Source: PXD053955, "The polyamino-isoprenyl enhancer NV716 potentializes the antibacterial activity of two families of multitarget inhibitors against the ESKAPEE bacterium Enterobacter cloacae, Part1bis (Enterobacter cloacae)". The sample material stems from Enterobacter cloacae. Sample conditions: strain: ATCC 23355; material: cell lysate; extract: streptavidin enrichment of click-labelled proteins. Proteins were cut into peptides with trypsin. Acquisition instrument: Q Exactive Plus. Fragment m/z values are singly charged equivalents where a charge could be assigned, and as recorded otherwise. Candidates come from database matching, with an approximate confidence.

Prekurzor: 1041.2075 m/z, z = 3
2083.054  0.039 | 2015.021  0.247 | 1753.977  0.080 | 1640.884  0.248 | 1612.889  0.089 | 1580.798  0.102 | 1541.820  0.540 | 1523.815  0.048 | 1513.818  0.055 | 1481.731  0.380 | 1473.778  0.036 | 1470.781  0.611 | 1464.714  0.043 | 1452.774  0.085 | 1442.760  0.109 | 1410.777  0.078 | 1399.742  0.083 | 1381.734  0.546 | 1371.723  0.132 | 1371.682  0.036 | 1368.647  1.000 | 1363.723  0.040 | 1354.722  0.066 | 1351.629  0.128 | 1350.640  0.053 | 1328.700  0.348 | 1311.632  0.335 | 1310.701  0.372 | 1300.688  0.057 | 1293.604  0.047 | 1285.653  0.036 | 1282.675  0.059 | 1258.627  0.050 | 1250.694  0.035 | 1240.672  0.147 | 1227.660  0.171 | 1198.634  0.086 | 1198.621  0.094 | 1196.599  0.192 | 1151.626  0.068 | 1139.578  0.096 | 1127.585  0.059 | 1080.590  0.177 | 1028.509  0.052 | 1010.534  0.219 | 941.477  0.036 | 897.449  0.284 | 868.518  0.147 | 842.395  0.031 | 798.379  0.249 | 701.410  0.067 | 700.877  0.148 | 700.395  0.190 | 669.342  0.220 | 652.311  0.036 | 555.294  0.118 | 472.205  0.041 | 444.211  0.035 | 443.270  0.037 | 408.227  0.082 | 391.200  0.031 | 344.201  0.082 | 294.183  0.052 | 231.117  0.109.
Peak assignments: b2 = 231.117, y2 = 294.183, b3 = 344.201, y3-NH3 = 391.200, y3 = 408.227, b4 = 443.270, y4 = 555.294, y5-NH3 = 652.311, y5 = 669.342, y6 = 798.379, b8 = 868.518, y7 = 897.449, y8 = 1010.534, b10 = 1080.590, y9 = 1139.578, y10 = 1196.599, b11 = 1227.660, y11-H2O = 1293.604, b12-H2O = 1310.701, y11 = 1311.632, b12 = 1328.700, y12-H2O = 1350.640, y12-NH3 = 1351.629, y12 = 1368.647, b13-H2O = 1381.734, b13 = 1399.742, b14-H2O = 1452.774, y13-NH3 = 1464.714, b14 = 1470.781, y13 = 1481.731, a15 = 1513.818, b15-H2O = 1523.815, b15 = 1541.820, y14 = 1580.798, a16 = 1612.889, b16 = 1640.884, b17 = 1753.977
Top candidate: MVLVTRPAPDFTAAAVLGN[Deamidated]GEIVENFNFK 98%
Matched intensity: 78% | Backbone bonds with an ion: 22 of 28 | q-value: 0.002 | Measured neutral mass: 3120.601 Da | Stretches of unproven order: M1-V2, T5-A8, P9-D10, F28-K29